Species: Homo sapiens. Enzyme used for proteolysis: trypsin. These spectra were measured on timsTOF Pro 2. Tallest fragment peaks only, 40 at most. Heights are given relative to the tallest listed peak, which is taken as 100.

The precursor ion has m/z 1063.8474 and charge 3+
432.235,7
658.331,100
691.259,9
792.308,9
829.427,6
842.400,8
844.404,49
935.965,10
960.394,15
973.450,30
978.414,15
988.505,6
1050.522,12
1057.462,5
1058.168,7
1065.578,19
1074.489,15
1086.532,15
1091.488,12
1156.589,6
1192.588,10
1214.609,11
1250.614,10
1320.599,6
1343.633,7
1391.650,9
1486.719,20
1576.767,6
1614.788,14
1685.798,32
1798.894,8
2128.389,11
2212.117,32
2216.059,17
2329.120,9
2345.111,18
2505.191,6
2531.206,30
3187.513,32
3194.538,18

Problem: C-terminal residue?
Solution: Residue: arginine (R).

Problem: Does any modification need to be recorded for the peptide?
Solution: Yes, the peptide has oxidation on M2.

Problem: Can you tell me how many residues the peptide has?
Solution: The peptide has 28 residues.

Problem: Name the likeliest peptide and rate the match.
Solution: GM(+15.99)DLEETSVLTQALAQSGQQLEWPEAWR (confidence 99%)

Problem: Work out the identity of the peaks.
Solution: y5 = 658.331 | y6 = 844.404 | y14 = 1685.798 | y19 = 2212.117 | y7 = 973.450 | y12 = 1486.719 | y8 = 1086.532 | b9 = 978.414 | b9-H2O = 960.394 | y13 = 1614.788 | b10 = 1091.488 | y9 = 1214.609 | b7 = 792.308 | b13 = 1391.650 | b22-NH3 = 2329.120 | b6 = 691.259 | y15 = 1798.894 | precursor-NH3+++ = 1058.168 | y3 = 432.235 | b12 = 1320.599

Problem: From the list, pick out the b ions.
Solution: b6, b7, b9, b10, b12 and b13.

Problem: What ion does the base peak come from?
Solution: mz=658.331; ion=y5; description=the last 5 residues (PEAWR), charge 1+

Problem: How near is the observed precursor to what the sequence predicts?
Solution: We calculate m/z 1063.8434, so the error is +3.7 ppm.